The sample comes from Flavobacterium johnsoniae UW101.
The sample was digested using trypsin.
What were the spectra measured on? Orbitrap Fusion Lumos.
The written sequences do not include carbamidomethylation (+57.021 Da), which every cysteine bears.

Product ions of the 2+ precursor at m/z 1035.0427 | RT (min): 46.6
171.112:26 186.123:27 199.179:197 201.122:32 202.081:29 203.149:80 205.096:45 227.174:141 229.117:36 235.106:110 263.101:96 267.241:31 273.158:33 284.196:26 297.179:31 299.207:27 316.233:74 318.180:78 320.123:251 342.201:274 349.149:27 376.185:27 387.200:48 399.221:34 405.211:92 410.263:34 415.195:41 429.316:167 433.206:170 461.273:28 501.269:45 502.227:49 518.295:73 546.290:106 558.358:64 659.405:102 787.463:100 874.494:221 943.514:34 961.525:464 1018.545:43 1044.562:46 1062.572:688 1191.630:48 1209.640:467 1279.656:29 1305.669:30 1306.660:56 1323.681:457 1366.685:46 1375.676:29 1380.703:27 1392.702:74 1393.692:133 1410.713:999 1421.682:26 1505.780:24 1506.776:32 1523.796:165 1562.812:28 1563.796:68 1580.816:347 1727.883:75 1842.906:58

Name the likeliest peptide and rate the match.
ILDFGLSNFTSSQTELIR(me2) (90%)

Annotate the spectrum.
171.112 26 int GL
186.123 27 y1-NH3
199.179 197 a2
201.122 32 int LS
202.081 29 int SN
203.149 80 y1
205.096 45 int FG
227.174 141 b2
229.117 36 int LD
235.106 110 int DF-CO
263.101 96 int DF
267.241 31 ?
273.158 33 ?
284.196 26 ?
297.179 31 ?
299.207 27 y2-NH3
316.233 74 y2
318.180 78 int FGL
320.123 251 int DFG
342.201 274 b3
349.149 27 int SNF
376.185 27 int LDF
387.200 48 ?
399.221 34 ?
405.211 92 int FGLS
410.263 34 ?
415.195 41 ?
429.316 167 y3
433.206 170 int LDFG
461.273 28 ?
501.269 45 ?
502.227 49 ?
518.295 73 a5
546.290 106 b5
558.358 64 y4
659.405 102 y5
787.463 100 y6
874.494 221 y7
943.514 34 y8-H2O
961.525 464 y8
1018.545 43 ?
1044.562 46 y9-H2O
1062.572 688 y9
1191.630 48 y10-H2O
1209.640 467 y10
1279.656 29 ?
1305.669 30 y11-H2O
1306.660 56 y11-NH3
1323.681 457 y11
1366.685 46 ?
1375.676 29 ?
1380.703 27 ?
1392.702 74 y12-H2O
1393.692 133 y12-NH3
1410.713 999 y12
1421.682 26 ?
1505.780 24 y13-H2O
1506.776 32 y13-NH3
1523.796 165 y13
1562.812 28 y14-H2O
1563.796 68 y14-NH3
1580.816 347 y14
1727.883 75 y15
1842.906 58 y16

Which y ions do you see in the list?
y1, y2, y3, y4, y5, y6, y7, y8, y9, y10, y11, y12, y13, y14, y15 and y16.

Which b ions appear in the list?
b2, b3 and b5.

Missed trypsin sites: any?
The peptide contains none.

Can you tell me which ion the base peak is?
The peak at m/z 1410.713 comes from y12, that is, the last 12 residues (SNFTSSQTELIR), charge 1+.